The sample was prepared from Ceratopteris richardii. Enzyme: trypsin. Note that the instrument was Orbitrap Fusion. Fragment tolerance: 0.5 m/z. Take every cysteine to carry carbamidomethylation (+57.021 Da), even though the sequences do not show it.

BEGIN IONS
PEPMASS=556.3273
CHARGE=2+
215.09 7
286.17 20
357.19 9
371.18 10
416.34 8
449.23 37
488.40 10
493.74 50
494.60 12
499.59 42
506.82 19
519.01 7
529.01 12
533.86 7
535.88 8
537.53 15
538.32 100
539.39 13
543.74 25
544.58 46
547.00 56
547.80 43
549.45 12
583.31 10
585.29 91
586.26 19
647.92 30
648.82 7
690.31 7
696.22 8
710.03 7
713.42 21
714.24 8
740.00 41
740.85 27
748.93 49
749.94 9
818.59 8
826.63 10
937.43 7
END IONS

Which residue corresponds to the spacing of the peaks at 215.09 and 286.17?
The distance between the peaks is 71.08, which fits the residue mass of alanine (A), 71.04.

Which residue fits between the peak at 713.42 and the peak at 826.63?
Observed 113.21, residue mass 113.08, matched to leucine or isoleucine (L/I).

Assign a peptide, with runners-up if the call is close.
VDALKPIAER (confident)

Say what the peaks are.
585.29: y5, 547.00: precursor-H2O²⁺, 449.23: y8²⁺, 713.42: y6, 286.17: b3, 586.26: y5 isotope, 506.82: y9²⁺, 371.18: a4, 826.63: y7, 488.40: y4, 357.19: y3-H2O or y6²⁺, 714.24: y6 isotope, 937.43: b9, 215.09: b2

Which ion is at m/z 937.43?
The peak at m/z 937.43 is assigned to b9, which represents the first 9 residues (VDALKPIAE), charge 1+.